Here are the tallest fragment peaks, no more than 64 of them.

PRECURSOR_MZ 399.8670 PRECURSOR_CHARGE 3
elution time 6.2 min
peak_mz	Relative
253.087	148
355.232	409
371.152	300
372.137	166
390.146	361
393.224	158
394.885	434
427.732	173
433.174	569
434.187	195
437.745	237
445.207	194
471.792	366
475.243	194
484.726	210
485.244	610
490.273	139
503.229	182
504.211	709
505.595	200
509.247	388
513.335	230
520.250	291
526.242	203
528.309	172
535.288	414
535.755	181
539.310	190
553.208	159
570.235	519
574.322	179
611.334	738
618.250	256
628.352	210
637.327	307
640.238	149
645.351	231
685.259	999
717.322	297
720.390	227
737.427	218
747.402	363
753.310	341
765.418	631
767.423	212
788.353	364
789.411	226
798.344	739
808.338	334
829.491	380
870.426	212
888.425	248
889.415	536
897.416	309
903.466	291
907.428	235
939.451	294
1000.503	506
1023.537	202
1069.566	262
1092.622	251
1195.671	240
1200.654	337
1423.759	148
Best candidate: KTAVIDHHNY
Conf.: 99%
Mods: none
Monoisotopic mass: 1196.5938 Da
Bonds covered: 6 of 9
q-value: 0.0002
Protein match: Dolichyl-diphosphooligosaccharide--protein glycosyltransferase 48 kDa subunit (DDOST, P39656)
Species: Homo sapiens
Precursor neutral mass: 1196.579 Da
What each peak is:
| m/z | ion |
|---|---|
| 390.146 | internal-DHH |
| 433.174 | y3+ |
| 484.726 | y8++ |
| 503.229 | internal-IDHH |
| 513.335 | b5+ |
| 526.242 | y9-H2O++ |
| 553.208 | y4-NH3+ |
| 570.235 | y4+ |
| 611.334 | b6-NH3+ |
| 628.352 | b6+ |
| 685.259 | y5+ |
| 737.427 | a7+ |
| 747.402 | b7-H2O+ |
| 765.418 | b7+ |
| 798.344 | y6+ |
| 897.416 | y7+ |

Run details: Organism(s): Homo sapiens. Peptides analyzed as is, no protease digest. The instrument in this experiment was Bruker Daltonics timsTOF series.